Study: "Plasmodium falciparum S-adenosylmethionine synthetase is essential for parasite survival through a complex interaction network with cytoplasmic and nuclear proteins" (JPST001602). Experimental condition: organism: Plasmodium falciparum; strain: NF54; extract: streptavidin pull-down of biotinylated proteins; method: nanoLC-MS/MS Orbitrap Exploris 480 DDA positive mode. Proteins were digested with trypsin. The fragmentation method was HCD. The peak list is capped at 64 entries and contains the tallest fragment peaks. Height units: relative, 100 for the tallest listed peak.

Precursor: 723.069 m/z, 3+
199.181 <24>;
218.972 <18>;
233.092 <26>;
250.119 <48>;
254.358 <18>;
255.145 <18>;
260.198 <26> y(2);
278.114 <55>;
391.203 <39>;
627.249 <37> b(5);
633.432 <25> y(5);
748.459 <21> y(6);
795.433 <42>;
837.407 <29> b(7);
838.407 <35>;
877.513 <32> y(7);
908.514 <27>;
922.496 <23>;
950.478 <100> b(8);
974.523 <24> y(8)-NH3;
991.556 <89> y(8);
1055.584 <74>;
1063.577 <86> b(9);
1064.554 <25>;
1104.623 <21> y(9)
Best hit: DTC(cam)IHPLLLLNEDLFLLK, probability 0.99
Chemical formula: C100H163N23O28S; Theoretical neutral mass: 2166.1759 Da; Bonds covered: 9 of 17; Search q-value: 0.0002; Observed mass: 2166.185 Da; Order taken from the database: D1-H5, P6-L7, L14-L16, L17-K18